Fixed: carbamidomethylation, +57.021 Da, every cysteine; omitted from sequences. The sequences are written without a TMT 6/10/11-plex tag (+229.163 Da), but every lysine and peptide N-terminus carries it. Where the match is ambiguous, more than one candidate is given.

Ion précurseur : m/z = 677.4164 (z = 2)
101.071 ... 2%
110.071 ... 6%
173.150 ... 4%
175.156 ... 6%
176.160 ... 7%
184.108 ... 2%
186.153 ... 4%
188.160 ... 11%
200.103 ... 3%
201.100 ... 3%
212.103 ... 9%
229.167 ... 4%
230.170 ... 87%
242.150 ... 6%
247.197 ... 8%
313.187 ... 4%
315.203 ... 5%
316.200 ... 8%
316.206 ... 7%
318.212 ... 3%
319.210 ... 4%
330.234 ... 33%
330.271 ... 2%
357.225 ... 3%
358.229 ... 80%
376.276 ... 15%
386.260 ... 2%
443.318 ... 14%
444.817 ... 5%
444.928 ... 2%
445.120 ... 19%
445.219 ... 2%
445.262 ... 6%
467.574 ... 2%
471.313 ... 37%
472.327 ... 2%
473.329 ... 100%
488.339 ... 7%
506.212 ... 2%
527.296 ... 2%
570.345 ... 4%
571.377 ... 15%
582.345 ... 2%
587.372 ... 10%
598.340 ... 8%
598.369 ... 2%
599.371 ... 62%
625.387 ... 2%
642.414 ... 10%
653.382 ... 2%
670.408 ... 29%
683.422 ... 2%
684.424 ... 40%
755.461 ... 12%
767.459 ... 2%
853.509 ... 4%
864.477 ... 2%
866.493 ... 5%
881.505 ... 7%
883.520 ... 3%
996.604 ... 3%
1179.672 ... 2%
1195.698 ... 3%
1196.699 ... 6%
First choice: QIQAPNPK (0.99)
PTMs: only the fixed ones; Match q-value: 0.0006; Precursor neutral mass: 1352.818 Da; Termini: one end was not made by the enzyme; Order not shown by the fragments: none
Assigned peaks: 101.071 (imm(Q)) | 184.108 (internal PN-CO) | 200.103 (internal QA) | 212.103 (internal PN) | 230.170 (intact tag) | 242.150 (internal IQ) | 313.187 (internal IQA) | 330.234 (a1) | 358.229 (b1) | 376.276 (y1) | 443.318 (a2) | 471.313 (b2) | 473.329 (y2) | 570.345 (y3-NH3) | 571.377 (a3) | 582.345 (b3-NH3) | 587.372 (y3) | 599.371 (b3) | 642.414 (a4) | 653.382 (b4-NH3) | 670.408 (b4) | 684.424 (y4) | 755.461 (y5) | 767.459 (b5) | 853.509 (a6) | 864.477 (b6-NH3) | 866.493 (y6-NH3) | 881.505 (b6) | 883.520 (y6) | 996.604 (y7)

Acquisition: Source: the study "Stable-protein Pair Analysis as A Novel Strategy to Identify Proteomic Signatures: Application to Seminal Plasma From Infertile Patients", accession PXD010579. Sample origin: Homo sapiens. Experimental condition: material: seminal plasma. Peptides were produced with trypsin as the protease. Run on LTQ Orbitrap Velos, fragmented with HCD.